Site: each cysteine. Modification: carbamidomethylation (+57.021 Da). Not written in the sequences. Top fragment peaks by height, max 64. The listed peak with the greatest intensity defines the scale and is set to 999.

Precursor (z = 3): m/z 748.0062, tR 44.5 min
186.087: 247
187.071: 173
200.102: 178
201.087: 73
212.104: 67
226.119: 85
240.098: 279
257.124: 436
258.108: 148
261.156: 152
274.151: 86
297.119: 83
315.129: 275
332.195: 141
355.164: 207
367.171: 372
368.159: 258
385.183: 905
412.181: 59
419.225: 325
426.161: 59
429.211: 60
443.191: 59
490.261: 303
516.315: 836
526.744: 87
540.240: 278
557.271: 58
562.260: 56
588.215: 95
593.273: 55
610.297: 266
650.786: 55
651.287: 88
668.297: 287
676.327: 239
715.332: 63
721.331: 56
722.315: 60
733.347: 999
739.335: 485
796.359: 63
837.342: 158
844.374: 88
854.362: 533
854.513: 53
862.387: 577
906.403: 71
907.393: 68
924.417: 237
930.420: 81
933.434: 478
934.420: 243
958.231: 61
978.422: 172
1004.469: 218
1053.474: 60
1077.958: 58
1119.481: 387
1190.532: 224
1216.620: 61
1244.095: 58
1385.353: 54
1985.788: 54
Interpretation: QGAQPGAEGQQADAAEGGEASANK (confidence 99%)
Modifications: none
Molecular formula: C88H140N30O39
Precursor mass error: +3.3 ppm
Share of listed intensity explained: 72%
Cleavages seen: 18 of 23
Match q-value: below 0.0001
Protein's organism: Bdellovibrio bacteriovorus
Measured neutral mass: 2240.997 Da
Fragment assignments: 186.087 = b2; 187.071 = EG internal; 200.102 = AQ internal; 201.087 = AE internal; 226.119 = QP internal; 240.098 = b3-NH3; 257.124 = b3; 258.108 = GAE internal; 261.156 = y2; 297.119 = EGQ-H2O internal; 315.129 = EGQ internal; 332.195 = y3; 355.164 = PGAE internal; 368.159 = b4-NH3; 385.183 = b4; 412.181 = PGAEG internal; 419.225 = y4; 443.191 = EGQQ internal; 490.261 = y5; 540.240 = PGAEGQ internal; 593.273 = b7-NH3; 610.297 = b7; 650.786 = y14-H2O(2+); 651.287 = y14-NH3(2+); 676.327 = y7; 715.332 = y8-H2O; 721.331 = b8-H2O; 722.315 = b8-NH3; 733.347 = y8; 739.335 = b8; 796.359 = b9; 844.374 = y9-H2O; 862.387 = y9; 906.403 = b10-H2O; 907.393 = b10-NH3; 924.417 = b10; 933.434 = y10; 1004.469 = y11; 1119.481 = y12; 1190.532 = y13

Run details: The peptides come from proteins digested with trypsin. Dissociation method: HCD.